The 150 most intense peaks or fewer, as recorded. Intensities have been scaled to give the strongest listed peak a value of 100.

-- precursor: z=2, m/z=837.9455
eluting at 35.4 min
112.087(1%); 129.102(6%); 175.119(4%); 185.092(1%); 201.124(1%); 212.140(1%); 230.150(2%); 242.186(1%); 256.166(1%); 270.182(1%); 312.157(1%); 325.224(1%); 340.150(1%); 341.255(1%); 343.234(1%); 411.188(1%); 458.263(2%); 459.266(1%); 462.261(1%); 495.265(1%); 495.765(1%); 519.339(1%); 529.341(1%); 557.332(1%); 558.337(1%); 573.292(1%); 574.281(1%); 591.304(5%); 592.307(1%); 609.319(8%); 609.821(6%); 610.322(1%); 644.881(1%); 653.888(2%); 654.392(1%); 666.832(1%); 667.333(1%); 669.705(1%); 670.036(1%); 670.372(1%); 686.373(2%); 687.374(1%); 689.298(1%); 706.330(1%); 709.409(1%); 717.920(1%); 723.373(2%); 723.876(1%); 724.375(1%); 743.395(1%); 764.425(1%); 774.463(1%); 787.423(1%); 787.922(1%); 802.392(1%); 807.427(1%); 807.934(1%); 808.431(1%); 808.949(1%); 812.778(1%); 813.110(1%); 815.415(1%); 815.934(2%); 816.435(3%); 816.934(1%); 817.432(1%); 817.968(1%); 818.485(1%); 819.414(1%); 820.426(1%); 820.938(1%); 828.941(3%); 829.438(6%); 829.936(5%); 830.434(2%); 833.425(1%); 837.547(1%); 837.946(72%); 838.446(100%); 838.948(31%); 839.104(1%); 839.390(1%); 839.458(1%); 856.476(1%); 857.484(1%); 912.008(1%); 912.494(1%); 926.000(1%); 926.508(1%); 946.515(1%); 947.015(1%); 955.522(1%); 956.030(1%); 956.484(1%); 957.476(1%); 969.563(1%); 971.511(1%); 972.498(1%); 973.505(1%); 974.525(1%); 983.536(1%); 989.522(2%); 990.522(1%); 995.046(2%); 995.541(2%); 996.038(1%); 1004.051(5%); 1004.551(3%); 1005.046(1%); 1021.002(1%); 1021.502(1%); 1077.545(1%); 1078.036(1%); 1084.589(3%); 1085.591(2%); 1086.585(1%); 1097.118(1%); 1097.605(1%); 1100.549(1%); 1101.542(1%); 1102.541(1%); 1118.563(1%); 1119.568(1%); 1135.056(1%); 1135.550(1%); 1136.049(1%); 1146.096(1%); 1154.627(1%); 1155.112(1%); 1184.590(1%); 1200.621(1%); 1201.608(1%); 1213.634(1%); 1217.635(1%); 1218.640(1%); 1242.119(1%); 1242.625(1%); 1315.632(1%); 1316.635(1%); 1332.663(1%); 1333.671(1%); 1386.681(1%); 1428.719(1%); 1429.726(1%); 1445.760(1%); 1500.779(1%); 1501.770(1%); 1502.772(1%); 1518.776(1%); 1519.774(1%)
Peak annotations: 175.119 -> y1 | 462.261 -> y3 | 591.304 -> y4 | 706.330 -> y5 | 819.414 -> y6 | 989.522 -> y8 | 495.265 -> y8^2+ | 1118.563 -> y9 | 1217.635 -> y10 | 609.319 -> y10^2+ | 1332.663 -> y11 | 666.832 -> y11^2+ | 723.373 -> y12^2+ | 787.423 -> y13^2+ | 230.150 -> b2 | 343.234 -> b3 | 458.263 -> b4 | 557.332 -> b5 | 686.373 -> b6 | 743.395 -> b7 | 856.476 -> b8 | 969.563 -> b9 | 1084.589 -> b10 | 1213.634 -> b11 | 1500.779 -> b13 | 573.292 -> y4-H2O | 574.281 -> y4-NH3 | 689.298 -> y5-NH3 | 802.392 -> y6-NH3 | 971.511 -> y8-H2O | 972.498 -> y8-NH3 | 1100.549 -> y9-H2O | 1101.542 -> y9-NH3 | 1315.632 -> y11-NH3 | 1428.719 -> y12-NH3 | 212.140 -> b2-H2O | 325.224 -> b3-H2O | 828.941 -> parent-H2O^2+ | 829.438 -> parent-NH3^2+ | 837.946 -> parent^2+ | 242.186 -> int(KL) | 112.087 -> R-NH3 immonium | 459.266 -> b4 isotope | 495.765 -> y8^2+ isotope | 558.337 -> b5 isotope | 592.307 -> y4 isotope | 609.821 -> y10^2+ isotope | 610.322 -> y10^2+ 2nd isotope | 667.333 -> y11^2+ isotope | 687.374 -> b6 isotope | 723.876 -> y12^2+ isotope | 724.375 -> y12^2+ 2nd isotope | 787.922 -> y13^2+ isotope | 829.936 -> parent-NH3^2+ isotope | 830.434 -> parent-NH3^2+ 2nd isotope | 838.446 -> parent^2+ isotope | 838.948 -> parent^2+ 2nd isotope | 857.484 -> b8 isotope | 973.505 -> y8-NH3 isotope | 990.522 -> y8 isotope | 1085.591 -> b10 isotope | 1102.541 -> y9-NH3 isotope | 1119.568 -> y9 isotope | 1218.640 -> y10 isotope | 1316.635 -> y11-NH3 isotope | 1333.671 -> y11 isotope | 1429.726 -> y12-NH3 isotope | 1501.770 -> b13 isotope | 1502.772 -> b13 2nd isotope
Putative IDs:
#1 TKLDVEGILDEMRR - 99%
PTMs: none
Formula: C70H123N21O24S
Monoisotopic mass: 1673.8771 Da
Matched intensity: 82%
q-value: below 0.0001
Protein match: Small ribosomal subunit protein bS21 (rpsU, B2UNE2)
Neutral mass: 1673.876 Da

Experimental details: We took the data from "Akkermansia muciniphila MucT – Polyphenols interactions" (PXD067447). The sample comes from Akkermansia muciniphila ATCC BAA-835. The sample: strain: MucT (ATCC BAA-835); material: cells; medium: basal medium; treatment: vehicle control; time: 21 h. Cleavage enzyme: trypsin. These are HCD spectra acquired on Orbitrap Exploris 480.